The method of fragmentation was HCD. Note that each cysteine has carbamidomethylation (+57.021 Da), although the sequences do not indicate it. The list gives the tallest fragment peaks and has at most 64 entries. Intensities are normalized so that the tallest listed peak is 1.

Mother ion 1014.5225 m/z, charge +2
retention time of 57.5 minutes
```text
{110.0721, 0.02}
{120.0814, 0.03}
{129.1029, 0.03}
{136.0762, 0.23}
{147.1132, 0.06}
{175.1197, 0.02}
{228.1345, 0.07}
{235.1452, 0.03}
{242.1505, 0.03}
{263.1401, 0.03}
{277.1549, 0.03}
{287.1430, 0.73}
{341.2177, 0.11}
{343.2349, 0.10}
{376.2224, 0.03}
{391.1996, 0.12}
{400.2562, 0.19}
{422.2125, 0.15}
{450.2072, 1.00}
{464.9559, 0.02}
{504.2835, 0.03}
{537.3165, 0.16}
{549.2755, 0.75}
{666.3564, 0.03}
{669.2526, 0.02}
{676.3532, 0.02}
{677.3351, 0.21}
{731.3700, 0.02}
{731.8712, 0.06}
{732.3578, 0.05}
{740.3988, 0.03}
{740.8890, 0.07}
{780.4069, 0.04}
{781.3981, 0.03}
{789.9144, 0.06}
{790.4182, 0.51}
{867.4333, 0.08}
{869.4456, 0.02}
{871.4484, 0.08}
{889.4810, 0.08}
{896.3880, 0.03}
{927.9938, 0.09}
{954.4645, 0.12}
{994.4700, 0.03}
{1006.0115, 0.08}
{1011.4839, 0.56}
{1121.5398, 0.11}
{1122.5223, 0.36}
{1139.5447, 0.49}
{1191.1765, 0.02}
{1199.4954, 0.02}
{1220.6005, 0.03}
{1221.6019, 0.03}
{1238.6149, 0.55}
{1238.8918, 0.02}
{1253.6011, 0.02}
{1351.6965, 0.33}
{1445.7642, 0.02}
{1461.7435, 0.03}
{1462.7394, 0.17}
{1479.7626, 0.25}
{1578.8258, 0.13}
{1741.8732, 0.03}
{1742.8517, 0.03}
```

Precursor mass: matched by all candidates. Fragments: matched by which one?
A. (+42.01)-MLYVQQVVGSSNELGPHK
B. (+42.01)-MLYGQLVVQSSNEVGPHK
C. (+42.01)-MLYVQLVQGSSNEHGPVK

Candidate C. Matches (b and y ions) = 13 for A, 13 for B and 24 for C.

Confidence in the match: 0.99
What each peak is:
147.1132: y1
343.2349: y3
400.2562: y4
537.3165: y5
666.3564: y6
780.4069: y7
867.4333: y8
954.4645: y9
1011.4839: y10
1139.5447: y11
1238.6149: y12
1351.6965: y13
676.3532: y13^2
1479.7626: y14
1578.8258: y15
789.9144: y15^2
871.4484: y16^2
927.9938: y17^2
287.1430: b2
450.2072: b3
549.2755: b4
677.3351: b5
790.4182: b6
889.4810: b7
129.1029: y1-H2O
994.4700: y10-NH3
1121.5398: y11-H2O
1122.5223: y11-NH3
1220.6005: y12-H2O
1461.7435: y14-H2O
1462.7394: y14-NH3
731.3700: y14-H2O^2
731.8712: y14-NH3^2
781.3981: y15-NH3^2
422.2125: a3
1006.0115: precursor-NH3^2
228.1345: int VQ
235.1452: int YV-CO
242.1505: int QL
263.1401: int YV
277.1549: int LY
341.2177: int VQL
376.2224: int LYV
391.1996: int YVQ
504.2835: int LYVQ
110.0721: imm(H)
136.0762: imm(Y)
1221.6019: y12-H2O 13C